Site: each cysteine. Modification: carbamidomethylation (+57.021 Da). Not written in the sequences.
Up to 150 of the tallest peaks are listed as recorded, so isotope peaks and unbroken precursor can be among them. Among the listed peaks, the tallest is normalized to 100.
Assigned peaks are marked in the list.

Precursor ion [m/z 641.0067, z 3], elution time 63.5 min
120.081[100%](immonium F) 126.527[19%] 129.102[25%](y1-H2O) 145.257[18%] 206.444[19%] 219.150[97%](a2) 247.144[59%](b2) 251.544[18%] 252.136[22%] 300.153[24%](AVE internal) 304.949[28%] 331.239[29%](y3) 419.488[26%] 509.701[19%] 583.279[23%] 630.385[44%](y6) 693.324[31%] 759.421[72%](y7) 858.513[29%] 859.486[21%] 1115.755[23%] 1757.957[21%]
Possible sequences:
  VFFSPATGANAVEGEILAK (confidence 0.60)

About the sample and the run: Organism: Mycobacterium tuberculosis. Proteogenomic and multi-omics characterisation of Mycobacterium tuberculosis strain RUS_B0, a representative of the Beijing B0/W148 cluster, compared with reference strain H37Rv. Label-free proteomics of cultured cells was combined with genome and RNA-seq data to find expression differences, correct gene start sites and identify new genes; the H37Rv proteome came from a separate dataset. Recorded for this sample: material: cells; medium: Middlebrook 7H9 with OADC; extract: whole-cell lysate, in-gel trypsin digest. Protein digestion was performed with trypsin. For these measurements the instrument was Q Exactive.